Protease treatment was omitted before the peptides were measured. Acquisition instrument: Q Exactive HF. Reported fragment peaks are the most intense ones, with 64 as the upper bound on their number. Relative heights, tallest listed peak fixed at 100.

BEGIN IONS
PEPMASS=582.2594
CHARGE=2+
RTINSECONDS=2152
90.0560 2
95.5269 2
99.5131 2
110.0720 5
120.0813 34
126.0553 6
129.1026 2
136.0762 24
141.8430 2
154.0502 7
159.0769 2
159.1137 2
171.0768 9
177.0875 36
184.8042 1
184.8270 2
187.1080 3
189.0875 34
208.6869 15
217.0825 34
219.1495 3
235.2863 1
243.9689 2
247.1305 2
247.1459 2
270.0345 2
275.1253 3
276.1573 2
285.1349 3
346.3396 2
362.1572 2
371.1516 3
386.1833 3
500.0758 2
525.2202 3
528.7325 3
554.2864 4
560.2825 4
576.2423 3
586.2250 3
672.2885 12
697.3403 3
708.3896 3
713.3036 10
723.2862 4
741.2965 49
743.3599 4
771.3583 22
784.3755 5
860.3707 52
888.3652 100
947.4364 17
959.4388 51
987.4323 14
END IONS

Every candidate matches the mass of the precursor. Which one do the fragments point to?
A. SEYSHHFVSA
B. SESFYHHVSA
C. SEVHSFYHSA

The answer is A.

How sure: 0.99
What each peak is: 90.0560 [y1], 177.0875 [y2], 276.1573 [y3], 560.2825 [y5], 697.3403 [y6], 784.3755 [y7], 947.4364 [y8], 217.0825 [b2], 741.2965 [b6], 371.1516 [b6^2], 888.3652 [b7], 987.4323 [b8], 159.0769 [y2-H2O], 586.2250 [b5-H2O], 723.2862 [b6-H2O], 528.7325 [b9-H2O^2], 189.0875 [a2], 713.3036 [a6], 860.3707 [a7], 959.4388 [a8], 159.1137 [internal VS-CO], 187.1080 [internal VS], 219.1495 [internal FV-CO], 247.1305 [internal HH-CO], 247.1459 [internal FV], 275.1253 [internal HH], 285.1349 [internal HF], 362.1572 [internal SHH], 525.2202 [internal YSHH], 110.0720 [imm(H)], 120.0813 [imm(F)], 136.0762 [imm(Y)]